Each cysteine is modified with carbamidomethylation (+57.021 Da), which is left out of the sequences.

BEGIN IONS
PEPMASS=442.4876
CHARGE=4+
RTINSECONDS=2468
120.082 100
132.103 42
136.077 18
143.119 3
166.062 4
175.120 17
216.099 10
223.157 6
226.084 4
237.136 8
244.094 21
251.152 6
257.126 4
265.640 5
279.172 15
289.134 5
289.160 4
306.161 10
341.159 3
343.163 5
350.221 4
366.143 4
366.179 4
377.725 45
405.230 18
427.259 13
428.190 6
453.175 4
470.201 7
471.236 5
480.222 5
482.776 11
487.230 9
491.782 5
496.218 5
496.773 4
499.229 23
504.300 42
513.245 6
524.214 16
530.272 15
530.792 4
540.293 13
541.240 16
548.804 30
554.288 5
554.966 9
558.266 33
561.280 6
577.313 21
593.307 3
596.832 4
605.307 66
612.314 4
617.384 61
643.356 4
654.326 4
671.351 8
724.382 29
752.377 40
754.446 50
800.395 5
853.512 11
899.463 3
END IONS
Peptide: NERSALNEVHLVVMR (near certain, 99%)
PTMs: none | Calculated mass: 1765.9257 Da | Precursor mass error: -2.5 ppm | Bonds covered: 12 of 14 | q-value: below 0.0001 | Observed mass: 1765.921 Da | Residues whose order the peaks leave open: N1-E2, R3-S4
Annotated peaks: 175.120 y1, 306.161 y2, 405.230 y3, 504.300 y4, 617.384 y5, 754.446 y6, 377.725 y6++, 853.512 y7, 427.259 y7++, 491.782 y8++, 548.804 y9++, 244.094 b2, 487.230 b4, 558.266 b5, 671.351 b6, 289.134 y2-NH3, 482.776 y8-H2O++, 540.293 y9-NH3++, 596.832 y10-NH3++, 226.084 b2-H2O, 470.201 b4-NH3, 541.240 b5-NH3, 654.326 b6-NH3, 216.099 a2, 530.272 a5, 643.356 a6, 223.157 internal-HL-CO, 237.136 internal-VH, 251.152 internal-HL, 343.163 internal-NEV, 350.221 internal-VHL, 366.179 internal-EVH, 480.222 internal-NEVH

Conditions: Proteins were proteolysed with trypsin. Mass spectrometer: Orbitrap Exploris 480. Fragmentation method: HCD.